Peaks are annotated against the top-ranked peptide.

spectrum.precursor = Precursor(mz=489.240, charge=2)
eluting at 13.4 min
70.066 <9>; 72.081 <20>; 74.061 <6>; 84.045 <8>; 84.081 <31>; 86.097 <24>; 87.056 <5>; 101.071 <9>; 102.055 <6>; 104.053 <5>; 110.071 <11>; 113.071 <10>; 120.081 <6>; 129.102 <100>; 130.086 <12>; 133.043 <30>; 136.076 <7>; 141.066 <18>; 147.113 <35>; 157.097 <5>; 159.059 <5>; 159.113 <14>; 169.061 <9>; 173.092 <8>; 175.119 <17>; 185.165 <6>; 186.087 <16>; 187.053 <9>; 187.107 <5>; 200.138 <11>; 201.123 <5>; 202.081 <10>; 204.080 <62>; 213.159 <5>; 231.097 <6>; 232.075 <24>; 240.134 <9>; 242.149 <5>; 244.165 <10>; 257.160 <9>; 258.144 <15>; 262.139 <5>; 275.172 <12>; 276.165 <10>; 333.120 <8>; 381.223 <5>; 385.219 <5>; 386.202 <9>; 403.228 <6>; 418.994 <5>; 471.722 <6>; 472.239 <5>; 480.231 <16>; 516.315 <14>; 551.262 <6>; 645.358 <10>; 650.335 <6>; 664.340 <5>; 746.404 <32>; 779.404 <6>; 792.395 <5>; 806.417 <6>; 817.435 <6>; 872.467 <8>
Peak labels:
  74.061 imm. T
  84.045 imm. E-H2O
  84.081 imm. K-NH3
  86.097 imm. L/I
  101.071 imm. Q
  102.055 imm. E
  129.102 y1-H2O
  130.086 y1-NH3
  133.043 a1
  147.113 y1
  204.080 a2
  232.075 b2
  257.160 y2-H2O
  258.144 y2-NH3
  275.172 y2
  333.120 b3
  385.219 y3-H2O
  386.202 y3-NH3
  403.228 y3
  472.239 internal TELQ
  480.231 precursor-H2O++
  516.315 y4
  645.358 y5
  746.404 y6
  817.435 y7
Plausible peptides:
* C(+57.02)ATELQQK 0.99
Mods: carbamidomethylation on C1
Theoretical neutral mass: 976.4648 Da
Share of listed intensity explained: 61%
Cleavages seen: 7 of 7
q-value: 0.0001
Order not shown by the fragments: none

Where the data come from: Proteins were cut into peptides with trypsin.